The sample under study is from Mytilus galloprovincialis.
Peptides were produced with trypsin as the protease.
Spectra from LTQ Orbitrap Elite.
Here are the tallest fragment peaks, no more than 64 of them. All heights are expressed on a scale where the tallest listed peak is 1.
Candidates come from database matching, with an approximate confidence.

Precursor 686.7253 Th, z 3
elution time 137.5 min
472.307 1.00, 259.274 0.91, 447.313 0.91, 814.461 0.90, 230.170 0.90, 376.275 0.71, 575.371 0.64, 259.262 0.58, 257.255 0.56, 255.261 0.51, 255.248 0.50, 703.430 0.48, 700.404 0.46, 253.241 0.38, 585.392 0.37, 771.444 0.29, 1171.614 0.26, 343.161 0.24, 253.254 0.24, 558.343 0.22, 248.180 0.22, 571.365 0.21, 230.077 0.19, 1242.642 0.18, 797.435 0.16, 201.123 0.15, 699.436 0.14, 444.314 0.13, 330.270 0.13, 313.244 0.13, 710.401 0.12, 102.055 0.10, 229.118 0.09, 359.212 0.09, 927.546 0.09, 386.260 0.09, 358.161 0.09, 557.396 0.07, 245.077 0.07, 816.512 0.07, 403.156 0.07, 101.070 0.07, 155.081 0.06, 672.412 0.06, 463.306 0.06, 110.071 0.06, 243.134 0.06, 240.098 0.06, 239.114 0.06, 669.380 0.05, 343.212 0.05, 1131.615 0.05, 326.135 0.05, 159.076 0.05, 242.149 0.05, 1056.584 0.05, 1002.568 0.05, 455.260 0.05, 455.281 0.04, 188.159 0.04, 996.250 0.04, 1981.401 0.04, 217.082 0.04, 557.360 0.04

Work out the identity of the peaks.
376.28: y1 +K[+229.1629]; 447.31: y2 +A; 575.37: y3 +Q; 703.43: y4 +Q; 816.51: y5 +L; 1002.57: y7 +DA; 1131.62: y8 +E; 472.31: b2 +NK[+229.1629]; 585.39: b3 +L; 699.44: b4 +N; 814.46: b5 +D; 927.55: b6 +L; 1056.58: b7 +E; 1171.61: b8 +D; 1242.64: b9 +A; 557.36: y3-H2O; 558.34: y3-NH3; 455.28: b2-NH3; 797.44: b5-NH3; 444.31: a2; 557.40: a3; 201.12: internal DL-CO; 217.08: internal ED-CO; 229.12: internal DL; 230.08: internal ND; 242.15: internal LQ; 243.13: internal LE; 245.08: internal ED; 343.16: internal LND; 358.16: internal DLE; 101.07: Q immonium; 102.06: E immonium; 230.17: cleaved tag

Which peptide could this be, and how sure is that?
NK[+229.1629]LNDLEDALQQAK[+229.1629]
Conf.: 99%
Also possible: n/a

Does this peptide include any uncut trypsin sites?
Total missed: 1 (after K2).

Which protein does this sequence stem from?
Keratin, type II cytoskeletal 1 (KRT1, P04264, Homo sapiens), residues 442 to 455.

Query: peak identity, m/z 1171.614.
The ion at m/z 1171.614 is b8, corresponding to the first 8 residues (NKLNDLED), charge 1+.

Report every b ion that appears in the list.
b2, b3, b4, b5, b6, b7, b8 and b9.